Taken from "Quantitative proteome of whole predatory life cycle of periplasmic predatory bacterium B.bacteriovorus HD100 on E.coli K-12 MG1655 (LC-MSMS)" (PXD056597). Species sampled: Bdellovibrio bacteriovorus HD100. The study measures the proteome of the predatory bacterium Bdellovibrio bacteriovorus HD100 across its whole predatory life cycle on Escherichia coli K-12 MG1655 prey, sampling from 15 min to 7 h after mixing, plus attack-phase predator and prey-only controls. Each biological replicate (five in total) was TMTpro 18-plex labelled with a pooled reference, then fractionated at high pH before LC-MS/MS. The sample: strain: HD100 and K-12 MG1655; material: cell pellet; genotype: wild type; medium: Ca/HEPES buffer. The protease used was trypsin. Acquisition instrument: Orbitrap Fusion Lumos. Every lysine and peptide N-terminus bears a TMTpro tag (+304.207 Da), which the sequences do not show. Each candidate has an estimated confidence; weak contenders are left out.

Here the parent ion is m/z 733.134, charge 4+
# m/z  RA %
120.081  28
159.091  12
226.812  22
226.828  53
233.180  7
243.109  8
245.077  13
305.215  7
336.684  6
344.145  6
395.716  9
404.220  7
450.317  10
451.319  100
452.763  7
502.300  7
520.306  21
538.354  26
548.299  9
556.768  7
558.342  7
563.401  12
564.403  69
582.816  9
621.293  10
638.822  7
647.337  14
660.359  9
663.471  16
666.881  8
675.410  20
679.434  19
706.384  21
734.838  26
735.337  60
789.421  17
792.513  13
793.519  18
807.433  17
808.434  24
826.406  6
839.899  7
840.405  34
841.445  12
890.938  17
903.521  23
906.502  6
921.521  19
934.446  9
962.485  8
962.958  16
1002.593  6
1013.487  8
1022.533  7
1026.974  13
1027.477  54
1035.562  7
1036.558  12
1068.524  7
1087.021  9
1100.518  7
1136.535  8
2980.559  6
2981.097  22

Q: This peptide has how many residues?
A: Residue count: 20.

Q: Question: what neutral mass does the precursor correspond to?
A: Mass (neutral) 2928.507 Da, computed as (m/z − 1.00728) × 4.

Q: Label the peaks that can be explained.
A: {"y1": 451.319, "y2": 538.354, "y3": 675.410, "y5": 903.521, "y6": 1002.593, "y7++": 558.342, "b2": 520.306, "b3": 706.384, "b4": 807.433, "b5": 906.502, "b2-H2O": 502.300, "b4-H2O": 789.421, "internal VDE": 344.145, "immonium F": 120.081, "immonium W": 159.091, "intact tag": 305.215}

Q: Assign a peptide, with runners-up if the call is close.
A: NTWTVDEVDFSTDLVDLHSK
Match confidence: almost certain
Also possible: none found
Another precursor seems to contribute: SSLDTLNQEILDIK, charge 3, m/z 733.09; its peaks: y2 564.403, y3 679.434, y4 792.513, b5 808.434, b6 921.521, b7 1035.562